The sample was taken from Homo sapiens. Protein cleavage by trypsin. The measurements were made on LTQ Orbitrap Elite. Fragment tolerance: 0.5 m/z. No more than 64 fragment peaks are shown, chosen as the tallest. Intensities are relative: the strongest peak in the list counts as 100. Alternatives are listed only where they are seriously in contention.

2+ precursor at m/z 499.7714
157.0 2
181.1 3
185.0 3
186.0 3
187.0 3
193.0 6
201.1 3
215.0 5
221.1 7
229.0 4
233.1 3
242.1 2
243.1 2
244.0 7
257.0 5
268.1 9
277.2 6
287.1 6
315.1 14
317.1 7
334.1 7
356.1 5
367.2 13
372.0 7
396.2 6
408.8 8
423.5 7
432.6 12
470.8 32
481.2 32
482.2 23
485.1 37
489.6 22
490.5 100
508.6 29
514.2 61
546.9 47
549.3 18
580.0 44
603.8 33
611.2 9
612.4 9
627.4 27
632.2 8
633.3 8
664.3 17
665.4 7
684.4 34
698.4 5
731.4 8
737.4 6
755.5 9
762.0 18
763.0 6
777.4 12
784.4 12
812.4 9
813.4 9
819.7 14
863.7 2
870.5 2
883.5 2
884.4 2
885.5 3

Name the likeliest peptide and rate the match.
1. AGDAGIFVSR[+6.0201], probability 0.99

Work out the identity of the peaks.
- 490.5: parent-H2O^2+
- 514.2: y_4
- 485.1: b_6
- 684.4: y_6
- 627.4: y_5
- 315.1: b_4
- 367.2: y_3
- 755.5: y_7
- 268.1: y_2
- 632.2: b_7
- 731.4: b_8
- 244.0: b_3
- 372.0: b_5
- 287.1: a_4
- 737.4: y_7-H2O
- 181.1: y_1
- 870.5: y_8

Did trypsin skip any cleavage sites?
No missed cleavages.